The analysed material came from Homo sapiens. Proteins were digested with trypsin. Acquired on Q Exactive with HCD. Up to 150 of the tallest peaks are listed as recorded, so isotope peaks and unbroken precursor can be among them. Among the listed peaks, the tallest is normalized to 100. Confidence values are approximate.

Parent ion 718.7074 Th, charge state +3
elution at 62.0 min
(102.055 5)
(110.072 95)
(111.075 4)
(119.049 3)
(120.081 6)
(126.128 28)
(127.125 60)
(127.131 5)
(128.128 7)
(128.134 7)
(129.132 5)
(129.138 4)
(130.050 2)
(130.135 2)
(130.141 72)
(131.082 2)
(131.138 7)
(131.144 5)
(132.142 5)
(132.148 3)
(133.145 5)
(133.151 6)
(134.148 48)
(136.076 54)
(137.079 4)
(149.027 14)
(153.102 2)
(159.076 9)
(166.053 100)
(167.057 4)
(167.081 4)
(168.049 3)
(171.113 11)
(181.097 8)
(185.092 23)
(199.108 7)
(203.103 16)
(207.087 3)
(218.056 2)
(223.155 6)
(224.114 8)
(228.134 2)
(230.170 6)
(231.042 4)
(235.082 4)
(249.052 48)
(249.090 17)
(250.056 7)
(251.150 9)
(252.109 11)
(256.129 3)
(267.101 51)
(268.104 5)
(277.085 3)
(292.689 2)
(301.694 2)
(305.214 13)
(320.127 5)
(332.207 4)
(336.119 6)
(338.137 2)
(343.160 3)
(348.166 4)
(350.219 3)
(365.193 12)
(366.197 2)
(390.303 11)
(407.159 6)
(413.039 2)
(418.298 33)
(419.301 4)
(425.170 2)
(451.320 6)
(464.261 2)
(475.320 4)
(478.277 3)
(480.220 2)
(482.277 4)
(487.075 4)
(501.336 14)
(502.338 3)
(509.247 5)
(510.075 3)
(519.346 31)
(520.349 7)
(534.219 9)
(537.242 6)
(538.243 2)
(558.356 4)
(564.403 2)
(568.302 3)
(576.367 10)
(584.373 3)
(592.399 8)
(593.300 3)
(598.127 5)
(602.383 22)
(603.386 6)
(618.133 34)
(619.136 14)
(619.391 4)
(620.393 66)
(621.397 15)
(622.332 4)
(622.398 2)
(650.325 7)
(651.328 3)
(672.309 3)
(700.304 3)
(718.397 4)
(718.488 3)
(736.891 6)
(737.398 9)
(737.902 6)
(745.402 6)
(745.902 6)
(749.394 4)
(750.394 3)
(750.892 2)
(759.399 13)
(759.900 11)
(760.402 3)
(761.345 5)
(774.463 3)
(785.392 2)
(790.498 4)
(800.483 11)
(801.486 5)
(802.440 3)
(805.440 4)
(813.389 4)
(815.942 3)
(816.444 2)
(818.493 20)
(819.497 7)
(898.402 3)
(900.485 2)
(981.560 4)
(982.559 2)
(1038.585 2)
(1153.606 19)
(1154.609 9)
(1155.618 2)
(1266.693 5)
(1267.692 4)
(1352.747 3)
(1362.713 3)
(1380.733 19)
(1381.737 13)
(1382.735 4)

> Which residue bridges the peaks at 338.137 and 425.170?
Difference 87.033, in line with serine (S) (residue mass 87.032).

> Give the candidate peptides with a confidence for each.
1) [TMTpro]-LTTPTYGDLNHLVSATM[Oxidation] (prob. 99%)

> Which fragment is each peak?
- y1-CH4SO, 102.055
- imm. H, 110.072
- imm. H+i, 111.075
- reporter ion, 126.128
- reporter ion, 127.125
- reporter ion, 127.131
- reporter ion, 128.128
- reporter ion, 128.134
- reporter ion, 129.132
- reporter ion, 129.138
- reporter ion, 130.135
- reporter ion, 130.141
- SA-CO internal, 131.082
- reporter ion, 131.138
- reporter ion, 131.144
- reporter ion, 132.142
- reporter ion, 132.148
- reporter ion, 133.145
- reporter ion, 133.151
- reporter ion, 134.148
- imm. Y, 136.076
- imm. Y+i, 137.079
- SA internal, 159.076
- y1, 166.053
- y1+i, 167.057
- TP-CO internal, 171.113
- TP-H2O internal, 181.097
- TP internal, 199.108
- y2-CH4SO, 203.103
- HL-CO internal, 223.155
- NH-CO internal, 224.114
- LN internal, 228.134
- y2-H2O, 249.090
- HL internal, 251.150
- NH internal, 252.109
- y2, 267.101
- y2+i, 268.104
- tag ion, 305.214
- y3-H2O, 320.127
- YGD internal, 336.119
- y3, 338.137
- DLN internal, 343.160
- HLV internal, 350.219
- LNH internal, 365.193
- LNH internal+i, 366.197
- a1, 390.303
- y4-H2O, 407.159
- b1, 418.298
- b1+i, 419.301
- y4, 425.170
- NHLV internal, 464.261
- LNHL internal, 478.277
- DLNH internal, 480.220
- b2-H2O, 501.336
- b2-H2O+i, 502.338
- b2, 519.346
- b2+i, 520.349
- PTYGD internal, 534.219
- a3, 592.399
- b3-H2O, 602.383
- b3-H2O+i, 603.386
- b3, 620.393
- b3+i, 621.397
- b3+2i, 622.398
- b11^2, 759.399
- b11^2+i, 759.900
- b11^2+2i, 760.402
- a5, 790.498
- b5-H2O, 800.483
- b5-H2O+i, 801.486
- b12^2, 815.942
- b12^2+i, 816.444
- b5, 818.493
- b5+i, 819.497
- b14-NH3^2, 900.485
- b6, 981.560
- b6+i, 982.559
- b7, 1038.585
- b8, 1153.606
- b8+i, 1154.609
- b8+2i, 1155.618
- b9, 1266.693
- b9+i, 1267.692
- a10, 1352.747
- b10-H2O, 1362.713
- b10, 1380.733
- b10+i, 1381.737
- b10+2i, 1382.735

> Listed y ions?
y1, y2, y3 and y4.

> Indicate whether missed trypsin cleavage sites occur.
None were missed.